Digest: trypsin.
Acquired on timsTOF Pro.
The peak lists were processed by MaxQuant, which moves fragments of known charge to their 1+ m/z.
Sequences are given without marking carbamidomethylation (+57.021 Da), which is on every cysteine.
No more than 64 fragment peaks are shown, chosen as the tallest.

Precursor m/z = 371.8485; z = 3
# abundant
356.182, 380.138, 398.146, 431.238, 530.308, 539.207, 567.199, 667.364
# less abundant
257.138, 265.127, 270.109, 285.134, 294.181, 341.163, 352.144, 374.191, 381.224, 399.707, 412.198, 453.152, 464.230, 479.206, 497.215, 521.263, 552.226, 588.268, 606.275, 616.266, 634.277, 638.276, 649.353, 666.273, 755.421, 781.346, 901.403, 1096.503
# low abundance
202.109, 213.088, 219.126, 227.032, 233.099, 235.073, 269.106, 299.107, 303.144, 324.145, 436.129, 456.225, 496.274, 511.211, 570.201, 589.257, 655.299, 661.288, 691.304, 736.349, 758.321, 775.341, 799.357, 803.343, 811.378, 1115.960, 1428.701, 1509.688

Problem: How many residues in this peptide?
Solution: The peptide is 8 residues long.

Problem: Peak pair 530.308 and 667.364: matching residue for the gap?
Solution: It works out to 137.056, which fits histidine (H) (residue mass 137.059).

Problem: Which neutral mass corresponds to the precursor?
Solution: From (m/z − 1.00728) × 3 we get 1112.524 Da.

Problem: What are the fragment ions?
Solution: y2 +FK 294.181 | y3 +H 431.238 | y4 +V 530.308 | y5 +H 667.364 | y6++ +M 399.707 | y7++ +E 464.230 | internal HVH 374.191 | internal EMH-H2O 380.138 | internal EMH 398.146 | internal EMHV 497.215 | internal HVHF 521.263

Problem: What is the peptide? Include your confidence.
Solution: WEMHVHFK, probability 99%

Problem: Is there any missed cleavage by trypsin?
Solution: None were missed.

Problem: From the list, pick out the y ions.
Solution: y2, y3, y4, y5, y6 and y7.